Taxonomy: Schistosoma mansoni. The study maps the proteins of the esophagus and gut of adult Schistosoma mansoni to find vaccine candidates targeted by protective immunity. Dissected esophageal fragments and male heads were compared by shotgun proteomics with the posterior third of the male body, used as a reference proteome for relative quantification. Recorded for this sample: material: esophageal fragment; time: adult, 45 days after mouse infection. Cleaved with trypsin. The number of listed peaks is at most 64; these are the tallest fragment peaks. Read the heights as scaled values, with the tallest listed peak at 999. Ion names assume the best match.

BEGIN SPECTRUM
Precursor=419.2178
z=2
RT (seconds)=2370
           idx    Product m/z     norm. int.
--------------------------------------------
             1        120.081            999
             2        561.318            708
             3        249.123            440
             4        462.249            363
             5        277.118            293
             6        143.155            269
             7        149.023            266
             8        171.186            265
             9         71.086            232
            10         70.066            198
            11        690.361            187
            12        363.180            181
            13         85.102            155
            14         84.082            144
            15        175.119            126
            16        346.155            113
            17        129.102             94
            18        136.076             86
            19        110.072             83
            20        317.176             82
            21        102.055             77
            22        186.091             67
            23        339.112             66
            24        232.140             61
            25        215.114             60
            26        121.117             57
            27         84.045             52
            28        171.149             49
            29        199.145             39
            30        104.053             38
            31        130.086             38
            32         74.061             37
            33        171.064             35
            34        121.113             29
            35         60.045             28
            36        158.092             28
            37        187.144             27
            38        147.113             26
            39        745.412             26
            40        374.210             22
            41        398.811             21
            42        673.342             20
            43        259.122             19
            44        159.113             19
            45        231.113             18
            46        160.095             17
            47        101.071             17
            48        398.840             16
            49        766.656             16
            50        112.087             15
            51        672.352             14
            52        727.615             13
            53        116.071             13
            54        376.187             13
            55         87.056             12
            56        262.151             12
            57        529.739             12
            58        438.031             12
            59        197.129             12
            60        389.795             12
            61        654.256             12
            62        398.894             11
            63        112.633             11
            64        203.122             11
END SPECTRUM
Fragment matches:
y1 175.119
y2 232.140
y3 363.180
y4 462.249
y5 561.318
y6 690.361
b2 277.118
b3 376.187
y1-NH3 158.092
y2-NH3 215.114
y3-NH3 346.155
y6-H2O 672.352
a2 249.123
int VV-CO 171.149
int VV 199.145
imm(E-H2O) 84.045
imm(E) 102.055
imm(M) 104.053
imm(R-NH3) 112.087
imm(F) 120.081
Rank 1: FEVVMGR
Confidence in the match: very strong
Not ruled out: none found
PTMs: none
Calculated monoisotopic mass: 836.4215 Da
Intensity explained: 59%
Backbone bonds with an ion: 6 of 6
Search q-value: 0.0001
Order taken from the database: none